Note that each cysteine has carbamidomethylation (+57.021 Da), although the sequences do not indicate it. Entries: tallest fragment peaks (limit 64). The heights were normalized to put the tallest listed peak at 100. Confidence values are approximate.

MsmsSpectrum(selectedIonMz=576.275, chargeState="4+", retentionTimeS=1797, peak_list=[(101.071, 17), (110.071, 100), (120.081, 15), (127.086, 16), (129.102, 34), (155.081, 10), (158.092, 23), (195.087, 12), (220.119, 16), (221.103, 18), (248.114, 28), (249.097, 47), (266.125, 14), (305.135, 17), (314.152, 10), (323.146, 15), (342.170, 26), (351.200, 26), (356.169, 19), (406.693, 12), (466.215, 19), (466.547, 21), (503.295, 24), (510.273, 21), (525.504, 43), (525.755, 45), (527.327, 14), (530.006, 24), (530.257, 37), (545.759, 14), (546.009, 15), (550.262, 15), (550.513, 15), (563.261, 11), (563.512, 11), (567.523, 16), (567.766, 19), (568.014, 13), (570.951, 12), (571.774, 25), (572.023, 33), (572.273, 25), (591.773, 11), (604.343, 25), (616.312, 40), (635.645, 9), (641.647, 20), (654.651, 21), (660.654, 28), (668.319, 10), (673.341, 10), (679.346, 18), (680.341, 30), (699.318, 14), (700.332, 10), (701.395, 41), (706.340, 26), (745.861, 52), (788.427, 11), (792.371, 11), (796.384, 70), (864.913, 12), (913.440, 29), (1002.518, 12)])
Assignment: NAHGPPHTMQPDRASPSRQAF
Confidence: 99%
Modifications: none
Intensity explained: 52%
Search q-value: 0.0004
From protein: Sickle tail protein homolog (KIAA1217, Q5T5P2)
Organism: Homo sapiens
Identified fragments:
Imm-Q	101.071
Imm-H	110.071
Imm-F	120.081
internal GP-CO	127.086
internal GP	155.081
a2	158.092
internal HG	195.087
internal AHG	266.125
b3-H2O	305.135
b3	323.146
b7^2	356.169
b8^2	406.693
y9^2	510.273
y19^4	530.006
y19^4 13C	530.257
parent-H2O^4	571.774
parent-NH3^4	572.023
parent-NH3^4 13C	572.273
y11^2	616.312
y17^3	641.647
y18^3	660.654
y12^2	680.341
y19^3	706.340
y13^2	745.861
y14^2	796.384
y15^2	864.913
y16^2	913.440
y9-NH3	1002.518

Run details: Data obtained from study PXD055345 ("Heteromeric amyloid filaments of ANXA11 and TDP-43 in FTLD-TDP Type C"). The sample was sourced from Homo sapiens. Experimental condition: material: prefrontal cortex, sarkosyl-insoluble filament extract; clinical group: FTLD-TDP type C; extract: sarkosyl-insoluble, chymotrypsin digest; fraction: 3. Proteins were proteolysed with chymotrypsin. These are HCD spectra acquired on Q Exactive Plus.